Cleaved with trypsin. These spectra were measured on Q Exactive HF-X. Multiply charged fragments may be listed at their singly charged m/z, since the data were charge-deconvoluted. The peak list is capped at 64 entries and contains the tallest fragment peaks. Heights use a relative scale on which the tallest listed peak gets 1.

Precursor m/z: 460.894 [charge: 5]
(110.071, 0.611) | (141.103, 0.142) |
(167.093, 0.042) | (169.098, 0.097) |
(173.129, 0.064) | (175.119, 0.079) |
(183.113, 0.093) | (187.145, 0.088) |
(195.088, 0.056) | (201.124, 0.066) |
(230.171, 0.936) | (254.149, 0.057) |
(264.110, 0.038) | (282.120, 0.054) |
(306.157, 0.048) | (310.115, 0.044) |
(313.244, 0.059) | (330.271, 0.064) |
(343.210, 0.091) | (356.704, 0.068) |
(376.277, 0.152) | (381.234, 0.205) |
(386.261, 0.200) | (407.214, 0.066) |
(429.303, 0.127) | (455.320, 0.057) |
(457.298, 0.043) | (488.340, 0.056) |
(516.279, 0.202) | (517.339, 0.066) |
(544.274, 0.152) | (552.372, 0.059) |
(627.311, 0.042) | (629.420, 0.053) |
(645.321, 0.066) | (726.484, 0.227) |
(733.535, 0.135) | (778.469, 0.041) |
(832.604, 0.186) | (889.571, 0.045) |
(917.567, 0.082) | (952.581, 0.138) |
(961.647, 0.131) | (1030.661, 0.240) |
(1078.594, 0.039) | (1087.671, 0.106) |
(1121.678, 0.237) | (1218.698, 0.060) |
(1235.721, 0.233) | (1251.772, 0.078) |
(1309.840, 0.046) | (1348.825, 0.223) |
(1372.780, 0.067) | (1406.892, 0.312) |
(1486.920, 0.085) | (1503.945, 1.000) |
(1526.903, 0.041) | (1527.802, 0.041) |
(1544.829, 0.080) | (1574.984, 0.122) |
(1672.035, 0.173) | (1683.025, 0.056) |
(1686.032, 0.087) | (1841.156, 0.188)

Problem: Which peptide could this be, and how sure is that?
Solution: LSAK[TMT6plex]PAPPK[TMT6plex]PEPK[TMT6plex]PR
Probability correct: 99%

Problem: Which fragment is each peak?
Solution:
m/z 175.119: y1 +R
m/z 952.581: y6
m/z 1309.840: y7 +K[TMT6plex]
m/z 1406.892: y8 +P
m/z 1503.945: y9 +P
m/z 201.124: b2 +LS
m/z 629.420: b4 +AK[TMT6plex]
m/z 1574.984: b11
m/z 1672.035: b12 +P
m/z 1486.920: y9-NH3
m/z 183.113: b2-H2O
m/z 254.149: b3-H2O
m/z 173.129: a2
m/z 457.298: precursor-H2O^5
m/z 552.372: internal PPK[TMT6plex]
m/z 778.469: internal PPK[TMT6plex]PE
m/z 230.171: tag ion

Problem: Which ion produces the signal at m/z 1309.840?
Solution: m/z 1309.840 is identified as y7, representing the last 7 residues (KPEPKPR), charge 1+.

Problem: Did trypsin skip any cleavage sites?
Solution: Missed cleavages: none.

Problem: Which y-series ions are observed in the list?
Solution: y1, y6, y7, y8 and y9.

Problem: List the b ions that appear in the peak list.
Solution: b2, b4, b11 and b12.